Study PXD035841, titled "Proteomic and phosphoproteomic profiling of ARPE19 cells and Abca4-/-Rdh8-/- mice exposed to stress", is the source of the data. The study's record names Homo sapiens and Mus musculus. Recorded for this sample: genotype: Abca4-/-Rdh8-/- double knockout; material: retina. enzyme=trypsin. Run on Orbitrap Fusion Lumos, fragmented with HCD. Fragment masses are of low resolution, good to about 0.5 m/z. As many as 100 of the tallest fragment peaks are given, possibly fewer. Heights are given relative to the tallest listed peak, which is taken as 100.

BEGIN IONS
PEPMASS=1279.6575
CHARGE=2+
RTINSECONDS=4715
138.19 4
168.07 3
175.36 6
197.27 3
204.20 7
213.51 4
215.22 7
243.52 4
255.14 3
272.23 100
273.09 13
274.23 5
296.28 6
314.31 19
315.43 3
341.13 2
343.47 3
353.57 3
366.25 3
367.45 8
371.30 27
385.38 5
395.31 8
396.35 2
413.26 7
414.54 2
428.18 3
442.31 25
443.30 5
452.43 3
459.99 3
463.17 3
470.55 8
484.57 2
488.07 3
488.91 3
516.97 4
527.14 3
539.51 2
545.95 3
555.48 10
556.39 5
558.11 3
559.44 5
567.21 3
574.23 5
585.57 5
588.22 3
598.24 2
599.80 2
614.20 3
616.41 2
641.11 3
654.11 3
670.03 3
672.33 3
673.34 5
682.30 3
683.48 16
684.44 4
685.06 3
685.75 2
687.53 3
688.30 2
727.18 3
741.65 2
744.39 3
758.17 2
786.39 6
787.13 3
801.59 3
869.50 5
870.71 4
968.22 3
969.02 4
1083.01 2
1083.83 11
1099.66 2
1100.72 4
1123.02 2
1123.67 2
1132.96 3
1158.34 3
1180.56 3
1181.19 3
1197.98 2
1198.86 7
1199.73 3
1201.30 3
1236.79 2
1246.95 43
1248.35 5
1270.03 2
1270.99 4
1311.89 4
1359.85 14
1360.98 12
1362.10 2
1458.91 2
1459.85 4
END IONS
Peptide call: EIAVGDSEGQIVIYDVGEQIAVPR as its M+1 isotope
Conf.: 85%
Other contenders: none of these (prob. 15%)
Mods: none; Theoretical neutral mass: 2556.3071 Da; Share of listed intensity explained: 57%; Cleavages seen: 15 of 23; Measured neutral mass: 2557.300 Da (M+1 peak)
Interpreted peaks: 272.23 is y(2); 1246.95 is y(11); 371.30 is y(3); 442.31 is y(4); 314.31 is b(3); 683.48 is y(6); 1359.85 is y(12); 1360.98 is y(12)+i; 1083.83 is y(10); 555.48 is y(5); 395.31 is b(4)-18; 215.22 is a(2); 413.26 is b(4); 296.28 is b(3)-18; 175.36 is y(1); 869.50 is y(8); 443.30 is y(4)+i; 385.38 is a(4); 1311.89 is b(13); 684.44 is y(6)+i; 452.43 is b(5)-18; 801.59 is b(8); 672.33 is b(7); 1458.91 is y(13); 1099.66 is b(11); 396.35 is b(4)-18+i